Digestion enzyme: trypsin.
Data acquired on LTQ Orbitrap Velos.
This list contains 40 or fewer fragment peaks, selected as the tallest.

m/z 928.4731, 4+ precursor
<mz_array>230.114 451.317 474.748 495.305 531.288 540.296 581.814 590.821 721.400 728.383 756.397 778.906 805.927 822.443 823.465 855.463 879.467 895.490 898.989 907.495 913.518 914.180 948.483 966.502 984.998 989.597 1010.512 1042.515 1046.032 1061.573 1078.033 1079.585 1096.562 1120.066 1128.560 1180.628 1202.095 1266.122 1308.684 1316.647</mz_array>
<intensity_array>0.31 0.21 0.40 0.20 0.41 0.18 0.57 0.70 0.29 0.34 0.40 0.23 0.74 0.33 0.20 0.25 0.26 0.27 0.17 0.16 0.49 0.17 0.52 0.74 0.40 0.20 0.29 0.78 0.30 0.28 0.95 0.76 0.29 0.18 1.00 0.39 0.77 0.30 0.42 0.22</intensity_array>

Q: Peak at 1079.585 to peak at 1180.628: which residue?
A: The match is threonine (T): gap 101.043, residue mass 101.048.

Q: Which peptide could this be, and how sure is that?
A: [iTRAQ8plex]-TTDVTGSITQFTADDGSVVEM[Oxidation]VM[Oxidation]PGDRIK[iTRAQ8plex]
Est. probability: 0.99
Next best: -

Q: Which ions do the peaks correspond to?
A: internal TQ = 230.11, y1 = 451.32, y6(2+) = 495.31, b4 = 721.40, y10(2+) = 756.40, y11(2+) = 805.93, b5 = 822.44, y12-64(2+) = 823.47, y12(2+) = 855.46, b6 = 879.47, y13(2+) = 898.99, b7-18 = 948.48, b7 = 966.50, y15(2+) = 985.00, y6 = 989.60, y16-64(2+) = 1010.51, y16(2+) = 1042.52, y17-64(2+) = 1046.03, b8-18 = 1061.57, y17(2+) = 1078.03, b8 = 1079.59, y18-64(2+) = 1096.56, y18(2+) = 1128.56, b9 = 1180.63, y19(2+) = 1202.10, y20(2+) = 1266.12, b10 = 1308.68, y21(2+) = 1316.65

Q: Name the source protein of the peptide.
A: Elongation factor Tu, chloroplastic (tufA, A0T0K6), residues 345 to 373.